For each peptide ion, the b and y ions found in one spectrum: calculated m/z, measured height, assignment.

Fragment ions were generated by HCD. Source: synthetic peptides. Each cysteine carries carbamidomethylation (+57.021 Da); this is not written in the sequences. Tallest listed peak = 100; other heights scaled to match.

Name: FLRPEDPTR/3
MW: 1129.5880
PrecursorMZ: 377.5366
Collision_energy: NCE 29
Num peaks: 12
175.119 19 y1
187.113 9 y3^2+
276.167 10 y2
357.674 3 y6^2+
373.219 100 y3
417.261 8 b3
435.725 40 y7^2+
488.246 3 y4
492.267 83 y8^2+
617.289 3 y5
714.342 15 y6
758.383 7 b6

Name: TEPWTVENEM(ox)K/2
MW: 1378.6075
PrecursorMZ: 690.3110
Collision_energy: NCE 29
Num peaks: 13
147.113 2 y1
231.098 19 b2
294.148 5 y2
328.150 1 b3
423.191 1 y3
526.740 3 y8^2+
537.234 6 y4
575.266 100 y9^2+
666.276 10 y5
765.345 12 y6
866.392 38 y7
1052.472 12 y8
1149.525 23 y9

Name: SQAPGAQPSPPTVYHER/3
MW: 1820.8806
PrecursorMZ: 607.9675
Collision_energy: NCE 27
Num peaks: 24
175.119 2 y1
216.098 79 b2
287.135 42 b3
304.162 2 y2
441.220 6 y3
451.230 5 y7^2+
499.756 66 y8^2+
512.246 5 b6
543.272 2 y9^2+
591.799 17 y10^2+
604.284 8 y4
640.305 10 b7
655.828 2 y11^2+
703.352 2 y5
719.857 4 y13^2+
759.870 9 b15^2+
768.384 100 y14^2+
803.902 35 y15^2+
804.400 34 y6
824.390 3 b9
901.453 11 y7
998.505 23 y8
1085.537 3 y9
1182.590 25 y10

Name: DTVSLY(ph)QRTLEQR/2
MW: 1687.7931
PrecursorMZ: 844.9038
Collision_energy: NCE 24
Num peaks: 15
175.119 8 y1
303.178 33 y2
403.182 3 b4
432.220 5 y3
465.759 9 y7^2+
545.304 3 y4
587.274 4 y8^2+
643.816 5 y9^2+
646.352 4 y5
687.332 26 y10^2+
736.867 16 y11^2+
787.390 100 y12^2+
930.512 3 y7
1173.541 13 y8
1386.630 28 b11

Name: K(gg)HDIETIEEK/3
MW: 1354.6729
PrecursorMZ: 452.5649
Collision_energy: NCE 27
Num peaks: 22
147.113 14 y1
190.606 3 b2^2+
248.119 6 b3^2+
259.645 10 y4^2+
276.155 41 y2
304.661 6 b4^2+
310.169 13 y5^2+
369.182 10 b5^2+
380.204 6 b2
405.198 45 y3
419.706 6 b6^2+
495.231 11 b3
518.282 50 y4
557.275 46 y9^2+
608.315 11 b4
619.330 100 y5
737.358 10 b5
748.372 40 y6
838.405 14 b6
861.456 13 y7
976.483 23 y8
1113.542 6 y9

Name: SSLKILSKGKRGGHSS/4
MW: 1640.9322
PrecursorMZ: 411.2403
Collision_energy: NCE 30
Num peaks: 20
106.050 48 y1
175.071 51 b2
193.082 48 y2
334.181 7 y10^3+
371.876 7 y11^3+
387.162 15 y4
393.204 36 y8^2+
416.250 14 b4
438.273 8 b13^3+
452.269 54 y13^3+
457.252 33 y9^2+
483.960 60 b14^3+
489.963 67 y14^3+
500.768 100 y10^2+
512.970 25 b15^3+
518.974 85 y15^3+
557.310 100 y11^2+
613.852 94 y12^2+
677.899 34 y13^2+
785.401 14 y8

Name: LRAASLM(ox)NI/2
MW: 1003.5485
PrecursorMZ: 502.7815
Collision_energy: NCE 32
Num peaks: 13
132.102 9 y1
246.145 20 y2
270.192 4 b2
306.695 6 b6^2+
341.230 1 b3
380.213 14 b7^2+
393.180 5 y3
412.267 11 b4
499.299 22 b5
612.383 100 b6
759.418 63 b7
873.461 24 b8
891.472 4 y8

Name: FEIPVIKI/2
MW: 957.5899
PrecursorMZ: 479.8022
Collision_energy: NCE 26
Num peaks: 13
132.102 1 y1
260.197 13 y2
277.118 100 b2
285.205 6 y5^2+
341.747 6 y6^2+
373.281 7 y3
390.202 12 b3
472.349 2 y4
569.402 88 y5
586.324 4 b5
682.486 33 y6
699.408 3 b6
811.529 6 y7